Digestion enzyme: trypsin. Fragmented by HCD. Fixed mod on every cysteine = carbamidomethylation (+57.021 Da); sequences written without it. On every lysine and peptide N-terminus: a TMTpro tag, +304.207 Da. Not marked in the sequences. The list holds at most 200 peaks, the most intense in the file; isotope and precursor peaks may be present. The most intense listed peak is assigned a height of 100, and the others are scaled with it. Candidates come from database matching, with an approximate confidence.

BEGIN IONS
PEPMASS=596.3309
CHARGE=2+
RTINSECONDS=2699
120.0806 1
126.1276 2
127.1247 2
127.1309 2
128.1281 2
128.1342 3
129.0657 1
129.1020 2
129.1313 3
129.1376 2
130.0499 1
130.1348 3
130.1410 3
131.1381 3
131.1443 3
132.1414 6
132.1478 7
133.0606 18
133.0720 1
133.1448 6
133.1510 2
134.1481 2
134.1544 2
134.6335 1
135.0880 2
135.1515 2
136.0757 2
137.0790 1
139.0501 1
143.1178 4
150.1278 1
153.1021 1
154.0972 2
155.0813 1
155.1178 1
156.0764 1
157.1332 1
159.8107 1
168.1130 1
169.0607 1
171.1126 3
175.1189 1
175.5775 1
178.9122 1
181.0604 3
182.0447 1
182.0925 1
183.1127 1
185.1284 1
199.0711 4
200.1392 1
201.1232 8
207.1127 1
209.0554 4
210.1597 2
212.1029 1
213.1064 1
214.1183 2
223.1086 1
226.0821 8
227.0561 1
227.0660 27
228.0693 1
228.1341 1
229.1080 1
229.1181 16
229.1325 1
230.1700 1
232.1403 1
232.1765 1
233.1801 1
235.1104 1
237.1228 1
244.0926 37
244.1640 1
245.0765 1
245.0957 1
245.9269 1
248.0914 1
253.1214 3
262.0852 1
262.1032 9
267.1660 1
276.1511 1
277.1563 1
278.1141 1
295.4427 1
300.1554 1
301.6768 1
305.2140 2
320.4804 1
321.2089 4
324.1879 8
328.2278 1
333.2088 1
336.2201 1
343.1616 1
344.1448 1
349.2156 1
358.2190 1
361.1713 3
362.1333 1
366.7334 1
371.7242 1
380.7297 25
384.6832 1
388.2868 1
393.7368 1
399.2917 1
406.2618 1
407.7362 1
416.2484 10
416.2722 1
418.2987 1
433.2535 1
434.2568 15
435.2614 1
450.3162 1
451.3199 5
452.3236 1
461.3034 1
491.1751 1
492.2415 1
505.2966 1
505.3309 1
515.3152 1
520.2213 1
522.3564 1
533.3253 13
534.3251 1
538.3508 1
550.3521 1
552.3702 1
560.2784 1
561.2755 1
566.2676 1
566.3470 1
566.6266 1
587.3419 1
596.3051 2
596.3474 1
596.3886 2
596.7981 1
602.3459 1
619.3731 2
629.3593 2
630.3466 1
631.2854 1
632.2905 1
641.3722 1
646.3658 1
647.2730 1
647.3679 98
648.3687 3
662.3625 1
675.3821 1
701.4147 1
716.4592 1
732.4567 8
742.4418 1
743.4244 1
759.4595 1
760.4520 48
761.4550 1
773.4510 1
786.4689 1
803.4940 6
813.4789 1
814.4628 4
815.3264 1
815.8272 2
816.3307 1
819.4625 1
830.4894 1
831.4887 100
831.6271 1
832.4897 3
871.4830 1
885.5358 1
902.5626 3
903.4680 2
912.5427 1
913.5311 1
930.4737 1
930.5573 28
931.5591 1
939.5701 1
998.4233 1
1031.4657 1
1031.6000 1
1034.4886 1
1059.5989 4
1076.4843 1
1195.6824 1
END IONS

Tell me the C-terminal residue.
N, asparagine.

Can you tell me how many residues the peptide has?
A total of 8 residues.

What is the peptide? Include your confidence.
EVNLAVEN (99%)

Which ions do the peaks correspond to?
- 126.13: reporter
- 127.12: reporter
- 127.13: reporter
- 128.13: reporter
- 128.13: reporter
- 129.13: reporter
- 129.14: reporter
- 130.13: reporter
- 130.14: reporter
- 131.14: reporter
- 131.14: reporter
- 132.14: reporter
- 132.15: reporter
- 133.14: reporter
- 133.15: reporter
- 134.15: reporter
- 134.15: reporter
- 135.15: reporter
- 143.12: int. AV-CO
- 157.13: int. LA-CO
- 171.11: int. AV
- 185.13: int. LA
- 200.14: int. NL-CO
- 201.12: int. VE-CO
- 214.12: int. VN
- 228.13: int. NL
- 229.12: int. VE
- 244.09: y2-H2O+
- 245.08: y2-NH3+
- 245.10: y2-H2O+ M+1
- 262.10: y2+
- 300.16: int. AVE
- 305.21: intact tag
- 343.16: y3-H2O+
- 344.14: y3-NH3+
- 361.17: y3+
- 406.26: a1+
- 434.26: b1+
- 435.26: b1+ M+1
- 505.33: a2+
- 515.32: b2-H2O+
- 533.33: b2+
- 534.33: b2+ M+1
- 619.37: a3+
- 629.36: b3-H2O+
- 630.35: b3-NH3+
- 647.37: b3+
- 648.37: b3+ M+1
- 732.46: a4+
- 742.44: b4-H2O+
- 743.42: b4-NH3+
- 760.45: b4+
- 761.46: b4+ M+1
- 803.49: a5+
- 813.48: b5-H2O+
- 814.46: b5-NH3+
- 831.49: b5+
- 832.49: b5+ M+1
- 902.56: a6+
- 912.54: b6-H2O+
- 913.53: b6-NH3+
- 930.56: b6+
- 931.56: b6+ M+1
- 1031.60: a7+
- 1059.60: b7+

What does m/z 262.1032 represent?
At m/z 262.1032 the ion is y2+, which denotes the last 2 residues (EN), charge 1+.

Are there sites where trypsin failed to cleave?
No, none.

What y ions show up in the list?
y2 and y3.

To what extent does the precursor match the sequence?
Referenced to the computed m/z of 596.3307, the error is +0.4 ppm.